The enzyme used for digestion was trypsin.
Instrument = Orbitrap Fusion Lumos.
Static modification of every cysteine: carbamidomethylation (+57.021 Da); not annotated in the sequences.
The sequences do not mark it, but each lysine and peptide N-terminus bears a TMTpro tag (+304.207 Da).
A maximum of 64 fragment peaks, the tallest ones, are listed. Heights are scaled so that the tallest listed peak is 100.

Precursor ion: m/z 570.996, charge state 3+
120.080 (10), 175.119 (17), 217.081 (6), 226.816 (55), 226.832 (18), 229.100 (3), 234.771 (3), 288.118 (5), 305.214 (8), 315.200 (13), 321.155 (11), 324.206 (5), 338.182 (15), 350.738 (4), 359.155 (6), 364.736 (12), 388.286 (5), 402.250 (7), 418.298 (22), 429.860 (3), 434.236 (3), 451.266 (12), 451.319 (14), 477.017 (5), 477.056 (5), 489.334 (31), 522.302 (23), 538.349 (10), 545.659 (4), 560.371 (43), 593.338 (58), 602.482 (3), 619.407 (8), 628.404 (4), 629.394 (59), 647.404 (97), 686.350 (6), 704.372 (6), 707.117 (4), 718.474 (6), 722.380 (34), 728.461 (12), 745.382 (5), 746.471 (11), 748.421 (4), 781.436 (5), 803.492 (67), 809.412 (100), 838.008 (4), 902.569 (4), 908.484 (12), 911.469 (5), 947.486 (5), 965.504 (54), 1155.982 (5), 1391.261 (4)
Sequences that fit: {"LAASVGVSEAALYR": "near certain"}
Molecular formula: C70[13C]7H128N18[15N]2O23 | Monoisotopic mass: 1709.9637 Da | Explained intensity: 76% | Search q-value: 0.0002 | Precursor neutral mass: 1709.966 Da
Peak labels: 175.12 (y1), 338.18 (y2), 451.27 (y3), 522.30 (y4), 593.34 (y5), 722.38 (y6), 809.41 (y7), 908.48 (y8), 965.50 (y9), 418.30 (b1), 489.33 (b2), 560.37 (b3), 647.40 (b4), 746.47 (b5), 803.49 (b6), 902.57 (b7), 321.16 (y2-NH3), 434.24 (y3-NH3), 704.37 (y6-H2O), 947.49 (y9-H2O), 629.39 (b4-H2O), 728.46 (b5-H2O), 619.41 (a4), 718.47 (a5), 217.08 (internal SE), 288.12 (internal SEA), 359.16 (internal SEAA), 305.21 (cleaved tag)